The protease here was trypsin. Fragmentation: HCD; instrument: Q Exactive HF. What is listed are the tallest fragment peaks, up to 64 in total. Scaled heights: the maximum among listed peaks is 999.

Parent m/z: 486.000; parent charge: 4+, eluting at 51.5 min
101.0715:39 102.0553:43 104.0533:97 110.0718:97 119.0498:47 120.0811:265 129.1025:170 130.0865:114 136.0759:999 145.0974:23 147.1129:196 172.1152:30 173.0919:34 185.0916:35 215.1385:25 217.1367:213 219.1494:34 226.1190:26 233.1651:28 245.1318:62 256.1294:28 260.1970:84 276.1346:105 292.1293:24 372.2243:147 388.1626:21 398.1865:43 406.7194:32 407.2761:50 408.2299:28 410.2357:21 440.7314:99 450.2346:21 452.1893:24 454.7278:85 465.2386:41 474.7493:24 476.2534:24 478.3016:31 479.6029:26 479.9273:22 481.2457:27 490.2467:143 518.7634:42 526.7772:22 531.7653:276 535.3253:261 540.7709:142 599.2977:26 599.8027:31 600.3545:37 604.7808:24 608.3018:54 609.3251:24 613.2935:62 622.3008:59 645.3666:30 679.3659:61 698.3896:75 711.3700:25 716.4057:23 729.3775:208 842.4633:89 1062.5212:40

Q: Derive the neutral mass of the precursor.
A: That works out to 1939.971 Da: (m/z − 1.00728) × 4.

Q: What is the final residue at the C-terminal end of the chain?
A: The residue is lysine (K).

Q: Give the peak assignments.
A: 147.1129 = y1; 260.1970 = y2; 478.3016 = y4; 535.3253 = y5; 698.3896 = y6; 388.1626 = b3; 398.1865 = b6^2; 454.7278 = b7^2; 490.2467 = b8^2; 540.7709 = b9^2; 622.3008 = b10^2; 129.1025 = y1-H2O; 130.0865 = y1-NH3; 481.2457 = b8-H2O^2; 1062.5212 = b9-H2O; 531.7653 = b9-H2O^2; 613.2935 = b10-H2O^2; 145.0974 = internal AT-CO; 173.0919 = internal AT; 276.1346 = internal GAF; 292.1293 = internal YGA; 110.0718 = immonium H; 120.0811 = immonium F; 136.0759 = immonium Y

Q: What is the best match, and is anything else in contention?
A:
#1 YSHHRNIATYYGAFIK (confident, 99%)

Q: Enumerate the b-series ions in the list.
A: b3, b6, b7, b8, b9 and b10.

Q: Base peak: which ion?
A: Ion immonium Y is the peak at m/z 136.0759: the immonium ion of tyrosine.